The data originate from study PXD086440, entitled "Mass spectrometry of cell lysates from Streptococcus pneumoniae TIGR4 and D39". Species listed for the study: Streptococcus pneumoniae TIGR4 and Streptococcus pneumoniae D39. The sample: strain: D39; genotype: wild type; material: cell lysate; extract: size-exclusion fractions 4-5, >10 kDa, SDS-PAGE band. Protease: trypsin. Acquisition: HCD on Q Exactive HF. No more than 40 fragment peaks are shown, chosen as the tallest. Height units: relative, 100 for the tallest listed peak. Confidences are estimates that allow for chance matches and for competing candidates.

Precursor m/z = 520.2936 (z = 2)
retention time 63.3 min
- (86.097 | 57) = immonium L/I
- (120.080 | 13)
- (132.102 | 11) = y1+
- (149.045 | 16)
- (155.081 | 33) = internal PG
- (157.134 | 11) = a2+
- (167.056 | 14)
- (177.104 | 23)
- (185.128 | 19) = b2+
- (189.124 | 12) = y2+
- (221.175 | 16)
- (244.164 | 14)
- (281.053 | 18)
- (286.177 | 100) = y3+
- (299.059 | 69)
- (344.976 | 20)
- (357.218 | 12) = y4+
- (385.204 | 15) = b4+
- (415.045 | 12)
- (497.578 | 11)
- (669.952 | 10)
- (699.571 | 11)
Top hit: LAAELGQAPGL
Assignment confidence: 99%
Modifications: none
Chemical formula: C46H78N12O15
Precursor error: +1.6 ppm
Intensity explained: 52%
Cleavages seen: 6 of 10
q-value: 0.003
Observed mass: 1038.573 Da
Residues whose order the peaks leave open: L1-A2, A3-E4, L5-Q7